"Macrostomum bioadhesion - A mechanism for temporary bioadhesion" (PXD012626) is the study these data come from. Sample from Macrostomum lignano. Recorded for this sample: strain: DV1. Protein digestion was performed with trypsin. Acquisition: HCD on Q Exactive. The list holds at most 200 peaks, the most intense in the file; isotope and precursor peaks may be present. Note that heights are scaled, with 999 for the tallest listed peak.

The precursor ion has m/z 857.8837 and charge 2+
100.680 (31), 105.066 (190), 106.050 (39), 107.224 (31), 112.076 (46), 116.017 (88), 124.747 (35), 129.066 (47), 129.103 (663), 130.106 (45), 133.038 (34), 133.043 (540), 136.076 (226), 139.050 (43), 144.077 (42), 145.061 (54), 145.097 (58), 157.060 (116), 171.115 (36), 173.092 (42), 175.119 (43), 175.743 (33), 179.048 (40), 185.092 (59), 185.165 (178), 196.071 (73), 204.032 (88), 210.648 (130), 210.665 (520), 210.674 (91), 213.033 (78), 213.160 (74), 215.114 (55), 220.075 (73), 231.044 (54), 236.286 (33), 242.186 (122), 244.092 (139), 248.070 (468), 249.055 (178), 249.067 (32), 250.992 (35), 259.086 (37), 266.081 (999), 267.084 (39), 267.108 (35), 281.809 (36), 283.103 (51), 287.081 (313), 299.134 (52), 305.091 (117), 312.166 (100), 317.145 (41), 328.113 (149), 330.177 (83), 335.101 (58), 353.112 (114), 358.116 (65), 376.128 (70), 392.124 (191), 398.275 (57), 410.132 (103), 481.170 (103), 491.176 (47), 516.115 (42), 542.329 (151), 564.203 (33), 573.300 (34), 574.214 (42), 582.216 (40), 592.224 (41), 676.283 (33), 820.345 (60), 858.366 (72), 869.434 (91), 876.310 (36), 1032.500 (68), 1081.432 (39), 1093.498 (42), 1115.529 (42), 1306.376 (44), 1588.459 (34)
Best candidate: VLKGGSPDDYTTAGSC(+57.02)S
P(correct): 99%
Modified residues: carbamidomethylation on C16
Monoisotopic mass: 1713.7516 Da
Error: +0.7 ppm
Bond coverage: 11 of 16
Cleavage: one end was not made by the enzyme
Stretches of unproven order: V1-L2, K3-G4, G5-S6, P7-D9
Annotation: y1 = 106.050, Imm-C(cam) = 133.043, Imm-Y = 136.076, a2 = 185.165, b2 = 213.160, y2-H2O = 248.070, y2 = 266.081, y2 M+1 = 267.084, GSC(+57.02)-H2O internal = 287.081, GGSP internal = 299.134, GSC(+57.02) internal = 305.091, TAGS internal = 317.145, PDD internal = 328.113, KGGS internal = 330.177, y3-H2O = 335.101, y3 = 353.112, AGSC(+57.02) internal = 376.128, y4-H2O = 392.124, b4 = 398.275, y4 = 410.132, y5 = 481.170, PDDY internal = 491.176, b6 = 542.329, y6-H2O = 564.203, y6 = 582.216, PDDYT internal = 592.224, b9 = 869.434, b10 = 1032.500, b11-H2O = 1115.529